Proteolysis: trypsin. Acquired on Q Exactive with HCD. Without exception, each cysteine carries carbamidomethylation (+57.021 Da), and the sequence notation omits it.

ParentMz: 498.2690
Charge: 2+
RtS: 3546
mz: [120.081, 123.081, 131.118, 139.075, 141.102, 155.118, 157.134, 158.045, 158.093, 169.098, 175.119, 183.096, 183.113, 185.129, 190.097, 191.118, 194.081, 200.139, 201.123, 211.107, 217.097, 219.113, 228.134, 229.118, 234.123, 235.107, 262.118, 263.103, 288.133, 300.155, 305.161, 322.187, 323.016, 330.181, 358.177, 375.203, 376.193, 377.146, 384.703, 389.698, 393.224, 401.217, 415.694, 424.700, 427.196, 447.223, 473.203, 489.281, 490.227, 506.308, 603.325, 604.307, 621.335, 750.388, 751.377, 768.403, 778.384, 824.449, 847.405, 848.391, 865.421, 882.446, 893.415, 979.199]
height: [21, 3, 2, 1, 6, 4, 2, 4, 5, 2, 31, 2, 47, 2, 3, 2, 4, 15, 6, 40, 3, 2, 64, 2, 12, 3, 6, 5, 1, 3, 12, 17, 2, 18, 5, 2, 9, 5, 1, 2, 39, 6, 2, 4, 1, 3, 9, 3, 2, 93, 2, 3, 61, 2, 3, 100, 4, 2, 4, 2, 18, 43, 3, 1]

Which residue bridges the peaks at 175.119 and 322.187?
The gap equals 147.068 and corresponds to phenylalanine (F), which has a residue mass of 147.068.

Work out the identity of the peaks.
120.08 (F immonium), 158.09 (y1-NH3+), 175.12 (y1+), 228.13 (int LGG), 235.11 (a2+), 263.10 (b2+), 305.16 (y2-NH3+), 322.19 (y2+), 358.18 (b3-H2O+), 375.20 (int FLGG), 393.22 (y3+), 489.28 (y4-NH3+), 490.23 (b5+), 506.31 (y4+)

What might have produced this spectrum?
{"DFLGGLAFR": "99%"}

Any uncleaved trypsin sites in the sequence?
None were missed.